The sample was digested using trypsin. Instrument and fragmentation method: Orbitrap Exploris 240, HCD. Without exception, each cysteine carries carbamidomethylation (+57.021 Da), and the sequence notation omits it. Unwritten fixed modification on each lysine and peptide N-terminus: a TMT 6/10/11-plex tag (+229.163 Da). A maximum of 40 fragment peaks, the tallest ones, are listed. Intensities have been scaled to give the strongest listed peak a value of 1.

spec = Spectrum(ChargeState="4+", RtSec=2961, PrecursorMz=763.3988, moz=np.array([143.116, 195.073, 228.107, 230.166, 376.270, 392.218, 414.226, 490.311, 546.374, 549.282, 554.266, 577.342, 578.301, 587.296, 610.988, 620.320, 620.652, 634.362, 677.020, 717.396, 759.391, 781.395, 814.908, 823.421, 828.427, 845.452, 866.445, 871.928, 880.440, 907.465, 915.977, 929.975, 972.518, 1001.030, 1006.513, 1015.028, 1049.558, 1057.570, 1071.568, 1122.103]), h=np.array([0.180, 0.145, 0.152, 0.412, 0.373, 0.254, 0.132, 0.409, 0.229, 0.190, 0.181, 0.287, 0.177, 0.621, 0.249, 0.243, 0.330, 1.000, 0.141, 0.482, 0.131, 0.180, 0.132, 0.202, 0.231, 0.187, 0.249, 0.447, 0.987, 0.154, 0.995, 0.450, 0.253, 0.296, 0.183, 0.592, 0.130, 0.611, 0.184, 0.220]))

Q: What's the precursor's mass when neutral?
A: (m/z − 1.00728) × 4 = 3049.566 Da.

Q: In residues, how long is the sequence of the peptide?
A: The peptide is 23 residues long.

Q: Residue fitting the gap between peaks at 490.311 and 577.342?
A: The spacing of 87.031 matches serine (S), whose residue mass is 87.032.

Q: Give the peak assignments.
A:
376.27 y1 +K
490.31 y2 +N
577.34 y3 +S
634.36 y4 +G
781.40 y5 +M[+15.9949]
759.39 b11^2+
823.42 b12^2+ +Q
549.28 b12^3+
880.44 b13^2+ +N
587.30 b13^3+
929.98 b14^2+ +V
620.32 b14^3+
1015.03 b16^2+ +IG
677.02 b16^3+
1071.57 b17^2+ +L
717.40 y5-CH4SO
845.45 y6-CH4SO
1049.56 y17-H2O^2+
814.91 b12-NH3^2+
871.93 b13-NH3^2+
1006.51 b16-NH3^2+
230.17 cleaved tag
620.65 b14^3+ isotope

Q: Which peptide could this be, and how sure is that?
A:
1. RGFSEEQLRQGQNVIGLQM[+15.9949]GSNK: 99%

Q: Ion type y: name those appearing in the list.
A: y1, y2, y3, y4 and y5.

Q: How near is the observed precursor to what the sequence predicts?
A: Calculated m/z: 763.4106; error: -15.5 ppm.

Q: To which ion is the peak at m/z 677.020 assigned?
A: Ion: b16^3+. m/z: 677.020. Corresponds to the first 16 residues (RGFSEEQLRQGQNVIG), charge 3+.

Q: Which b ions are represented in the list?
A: b11, b12, b13, b14, b16 and b17.